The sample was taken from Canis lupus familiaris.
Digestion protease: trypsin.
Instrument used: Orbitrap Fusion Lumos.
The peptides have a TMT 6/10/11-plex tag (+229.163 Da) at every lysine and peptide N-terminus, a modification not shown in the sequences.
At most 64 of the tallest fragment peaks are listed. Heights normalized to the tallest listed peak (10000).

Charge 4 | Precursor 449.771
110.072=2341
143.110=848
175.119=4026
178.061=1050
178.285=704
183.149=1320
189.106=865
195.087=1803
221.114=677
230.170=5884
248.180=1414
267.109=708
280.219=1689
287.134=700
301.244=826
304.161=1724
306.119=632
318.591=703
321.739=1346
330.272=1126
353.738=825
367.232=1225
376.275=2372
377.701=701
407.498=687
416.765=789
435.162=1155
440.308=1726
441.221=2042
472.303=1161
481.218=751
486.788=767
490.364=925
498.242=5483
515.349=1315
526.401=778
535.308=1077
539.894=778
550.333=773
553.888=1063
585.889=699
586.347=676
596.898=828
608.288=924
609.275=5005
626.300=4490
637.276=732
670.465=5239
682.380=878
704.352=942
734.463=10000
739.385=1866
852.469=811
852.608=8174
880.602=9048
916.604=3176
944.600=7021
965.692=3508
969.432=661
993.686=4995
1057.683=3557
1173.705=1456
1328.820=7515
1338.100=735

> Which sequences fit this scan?
- M[+15.9949]KPILLQGHER | 99%

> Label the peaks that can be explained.
  175.119 y1
  304.161 y2
  441.221 y3
  221.114 y3^2
  498.242 y4
  626.300 y5
  739.385 y6
  852.469 y7
  734.463 b2
  944.600 b4
  1057.683 b5
  585.889 b6^2
  287.134 y2-NH3
  481.218 y4-NH3
  608.288 y5-H2O
  609.275 y5-NH3
  670.465 b2-CH4SO
  880.602 b4-CH4SO
  993.686 b5-CH4SO
  916.604 a4
  110.072 immonium H
  230.170 cleaved tag

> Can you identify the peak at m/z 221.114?
The m/z 221.114 peak is y3^2, meaning the last 3 residues (HER), charge 2+.

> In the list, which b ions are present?
b2, b4, b5 and b6.

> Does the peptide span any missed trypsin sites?
Count: 0.